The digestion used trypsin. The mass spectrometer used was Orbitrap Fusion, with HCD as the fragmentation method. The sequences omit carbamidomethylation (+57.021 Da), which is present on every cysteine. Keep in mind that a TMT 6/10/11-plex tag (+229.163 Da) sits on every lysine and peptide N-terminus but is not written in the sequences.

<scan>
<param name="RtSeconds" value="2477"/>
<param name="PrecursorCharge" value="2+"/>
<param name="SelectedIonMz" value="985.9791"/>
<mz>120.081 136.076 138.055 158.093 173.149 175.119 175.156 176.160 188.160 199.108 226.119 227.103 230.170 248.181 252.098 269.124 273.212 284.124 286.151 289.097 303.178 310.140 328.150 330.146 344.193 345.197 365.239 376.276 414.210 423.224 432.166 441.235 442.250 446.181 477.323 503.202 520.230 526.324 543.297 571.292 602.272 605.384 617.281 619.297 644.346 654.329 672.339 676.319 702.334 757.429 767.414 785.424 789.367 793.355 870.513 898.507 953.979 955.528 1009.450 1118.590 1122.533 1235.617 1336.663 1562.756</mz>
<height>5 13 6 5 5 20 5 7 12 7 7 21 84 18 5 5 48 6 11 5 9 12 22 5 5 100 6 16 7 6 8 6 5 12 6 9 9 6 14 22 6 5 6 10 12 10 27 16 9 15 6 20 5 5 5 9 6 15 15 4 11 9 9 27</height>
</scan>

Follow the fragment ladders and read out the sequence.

Precursor m/z 985.9791, charge 2+, neutral mass 1969.944 Da.

y ions, from the C-terminus, starting at water plus a proton (19.018):
y1 175.119: +156.101 = R
y2 303.178: +128.059 = Q
y4 520.230: +217.052 = possibly C(+57.02) + G
y5 619.297: +99.067 = V
Gap between the last y ion and the whole peptide (MH+): 1351.65 = a gap, not read here

The b ions, taken from the N-terminus, build up from a proton (1.007):
b1 345.197: +344.190 = D with the terminal +229.16
b2 442.250: +97.053 = P
b3 571.292: +129.042 = E
b4 672.339: +101.047 = T
b5 785.424: +113.085 = L/I
b6 898.507: +113.083 = L/I
b7 955.528: +57.021 = G
b8 1118.590: +163.062 = Y

Given the precursor mass, the b ion at 1118.590 and the y ion at 619.297 break bonds that are 234.07 apart: possibly M(+15.99) + S

These steps get as far as DPETLLGY[234.07]V[217.052]QR, leaving the gaps open. I and L are not distinguished.

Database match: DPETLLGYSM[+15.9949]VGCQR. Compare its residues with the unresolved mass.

234.07 = SM[+15.9949] (calculated 234.067)
217.052 = GC[+57.0215] (calculated 217.052)
Calculated mass 1969.944 Da; observed 1969.944 Da.

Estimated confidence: firm
Peak identities: 175.119: y(1); 303.178: y(2); 520.230: y(4); 619.297: y(5); 345.197: b(1); 442.250: b(2); 571.292: b(3); 672.339: b(4); 785.424: b(5); 898.507: b(6); 955.528: b(7); 1118.590: b(8); 158.093: y(1)-NH3; 286.151: y(2)-NH3; 446.181: y(3)-NH3; 503.202: y(4)-NH3; 602.272: y(5)-NH3; 702.334: y(6)-CH4SO; 789.367: y(7)-CH4SO; 1009.450: y(9)-CH4SO; 1122.533: y(10)-CH4SO; 1235.617: y(11)-CH4SO; 1336.663: y(12)-CH4SO; 1562.756: y(14)-CH4SO; 654.329: b(4)-H2O; 767.414: b(5)-H2O; 543.297: a(3); 644.346: a(4); 757.429: a(5); 870.513: a(6); 953.979: precursor-CH4SO(2+); 310.140: internal PET-H2O; 328.150: internal PET; 441.235: internal PETL; 136.076: imm(Y); 230.170: intact tag